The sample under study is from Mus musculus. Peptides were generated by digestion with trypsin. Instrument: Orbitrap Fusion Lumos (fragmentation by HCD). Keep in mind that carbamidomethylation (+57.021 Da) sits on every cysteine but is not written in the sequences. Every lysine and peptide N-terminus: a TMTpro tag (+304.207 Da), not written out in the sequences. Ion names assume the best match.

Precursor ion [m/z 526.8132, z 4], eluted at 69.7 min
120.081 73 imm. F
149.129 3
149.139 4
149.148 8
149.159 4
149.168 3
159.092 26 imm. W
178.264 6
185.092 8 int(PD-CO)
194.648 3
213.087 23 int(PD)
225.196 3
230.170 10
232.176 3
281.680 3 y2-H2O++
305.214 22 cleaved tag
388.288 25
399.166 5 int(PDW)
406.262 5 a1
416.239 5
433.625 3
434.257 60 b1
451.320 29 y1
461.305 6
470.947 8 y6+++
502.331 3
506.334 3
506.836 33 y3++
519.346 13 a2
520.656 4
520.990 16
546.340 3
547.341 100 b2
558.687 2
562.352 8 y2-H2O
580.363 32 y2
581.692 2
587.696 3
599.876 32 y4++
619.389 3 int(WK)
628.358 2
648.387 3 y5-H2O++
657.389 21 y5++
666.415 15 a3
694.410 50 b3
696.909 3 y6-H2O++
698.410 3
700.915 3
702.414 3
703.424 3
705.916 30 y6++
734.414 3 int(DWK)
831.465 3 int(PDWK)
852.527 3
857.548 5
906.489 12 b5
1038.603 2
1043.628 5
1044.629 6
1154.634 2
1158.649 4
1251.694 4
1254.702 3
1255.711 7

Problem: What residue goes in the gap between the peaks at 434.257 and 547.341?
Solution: Measured gap 113.084 versus residue mass 113.084: a match to leucine or isoleucine (L/I).

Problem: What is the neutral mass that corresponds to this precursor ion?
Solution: (m/z − 1.00728) × 4 = 2103.224 Da.

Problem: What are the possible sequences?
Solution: ELFPDWKEK (99%)

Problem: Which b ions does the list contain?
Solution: b1, b2, b3 and b5.

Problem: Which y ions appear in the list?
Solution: y1, y2, y3, y4, y5 and y6.